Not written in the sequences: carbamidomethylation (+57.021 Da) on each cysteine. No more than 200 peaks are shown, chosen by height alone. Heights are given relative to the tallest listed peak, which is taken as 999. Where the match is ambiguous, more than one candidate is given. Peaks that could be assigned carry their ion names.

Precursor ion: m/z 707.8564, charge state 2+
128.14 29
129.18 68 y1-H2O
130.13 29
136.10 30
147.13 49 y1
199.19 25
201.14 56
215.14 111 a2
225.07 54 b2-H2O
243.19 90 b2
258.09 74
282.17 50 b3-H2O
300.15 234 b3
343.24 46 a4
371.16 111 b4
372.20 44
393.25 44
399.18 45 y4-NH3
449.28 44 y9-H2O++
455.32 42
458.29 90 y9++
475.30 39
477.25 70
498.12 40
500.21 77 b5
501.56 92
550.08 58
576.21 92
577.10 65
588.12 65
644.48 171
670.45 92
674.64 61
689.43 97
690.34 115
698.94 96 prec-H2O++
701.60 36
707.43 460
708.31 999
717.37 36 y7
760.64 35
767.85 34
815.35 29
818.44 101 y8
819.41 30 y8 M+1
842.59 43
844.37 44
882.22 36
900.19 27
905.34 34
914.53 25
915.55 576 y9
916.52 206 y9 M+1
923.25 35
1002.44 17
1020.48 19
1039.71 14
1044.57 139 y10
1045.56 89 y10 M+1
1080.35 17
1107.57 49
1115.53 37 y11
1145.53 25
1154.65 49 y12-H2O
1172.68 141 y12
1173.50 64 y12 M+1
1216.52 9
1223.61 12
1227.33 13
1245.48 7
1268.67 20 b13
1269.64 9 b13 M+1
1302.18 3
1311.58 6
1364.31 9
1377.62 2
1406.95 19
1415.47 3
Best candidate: (ac)-AEGAEPTEATAVVK
Conf.: leaning, 80%
Also possible: something unlisted, doubtful, 20%

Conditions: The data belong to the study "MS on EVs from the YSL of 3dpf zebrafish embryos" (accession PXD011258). Sample: Danio rerio. Digestion was done with trypsin. Instrument: LTQ Orbitrap (fragmentation by HCD). Fragments were measured at unit resolution, so match them within 0.5 m/z.